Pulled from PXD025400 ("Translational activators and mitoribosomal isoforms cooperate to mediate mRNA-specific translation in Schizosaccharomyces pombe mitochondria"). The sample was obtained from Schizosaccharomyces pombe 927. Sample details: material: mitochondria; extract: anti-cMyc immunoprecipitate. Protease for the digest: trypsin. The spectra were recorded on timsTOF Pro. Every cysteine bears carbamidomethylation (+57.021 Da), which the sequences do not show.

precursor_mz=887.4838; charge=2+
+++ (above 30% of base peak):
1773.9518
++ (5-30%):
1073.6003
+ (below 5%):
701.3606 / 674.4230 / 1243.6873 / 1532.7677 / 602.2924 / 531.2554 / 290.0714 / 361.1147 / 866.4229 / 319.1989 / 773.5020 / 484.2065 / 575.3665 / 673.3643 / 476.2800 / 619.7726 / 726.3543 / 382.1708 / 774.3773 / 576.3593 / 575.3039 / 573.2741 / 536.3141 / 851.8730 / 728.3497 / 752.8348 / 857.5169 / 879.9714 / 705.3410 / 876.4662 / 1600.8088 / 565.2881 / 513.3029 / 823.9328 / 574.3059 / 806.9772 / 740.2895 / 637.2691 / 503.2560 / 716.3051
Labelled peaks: y4 476.2800, y6 674.4230, y10 1073.6003, y12 1243.6873, y14 1532.7677, b4 531.2554, b5 602.2924, b6 701.3606, a6 673.3643, prec 1773.9518
Top candidate: KLCEAVGENVVVTSIR, probability 90%
Error: +4.3 ppm
Intensity explained: 75%
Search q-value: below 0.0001
Taxon: Schizosaccharomyces pombe
Precursor neutral mass: 1772.953 Da